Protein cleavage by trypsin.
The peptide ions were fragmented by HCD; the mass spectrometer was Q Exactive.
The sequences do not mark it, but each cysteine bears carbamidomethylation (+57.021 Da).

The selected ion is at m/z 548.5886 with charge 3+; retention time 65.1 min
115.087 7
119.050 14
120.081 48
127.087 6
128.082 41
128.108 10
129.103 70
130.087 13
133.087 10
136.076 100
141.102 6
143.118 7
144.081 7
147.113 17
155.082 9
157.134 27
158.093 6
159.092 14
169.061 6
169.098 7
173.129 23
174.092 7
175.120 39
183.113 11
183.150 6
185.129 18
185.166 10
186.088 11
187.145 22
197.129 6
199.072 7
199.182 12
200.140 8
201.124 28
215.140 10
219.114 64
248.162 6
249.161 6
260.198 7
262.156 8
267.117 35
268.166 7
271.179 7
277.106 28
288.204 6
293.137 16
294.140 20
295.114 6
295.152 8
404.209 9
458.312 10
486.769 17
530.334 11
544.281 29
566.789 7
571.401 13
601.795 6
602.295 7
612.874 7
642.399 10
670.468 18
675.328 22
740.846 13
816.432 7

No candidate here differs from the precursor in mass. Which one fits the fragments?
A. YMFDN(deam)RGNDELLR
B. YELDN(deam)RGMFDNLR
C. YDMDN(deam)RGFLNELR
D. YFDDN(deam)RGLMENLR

A
Matched b and y fragment ions: 10 for A, 3 for B, 3 for C and 3 for D.

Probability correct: 98%
What each peak is:
* 120.081 = immonium F
* 136.076 = immonium Y
* 158.093 = y1-17
* 175.120 = y1
* 267.117 = a2
* 271.179 = y2-17
* 277.106 = b2-18
* 288.204 = y2
* 295.114 = b2
* 486.769 = y8^2+
* 530.334 = y4
* 544.281 = y9^2+
* 601.795 = y10^2+
* 602.295 = y10^2+ isotope
* 675.328 = y11^2+
* 740.846 = y12^2+
* 816.432 = y7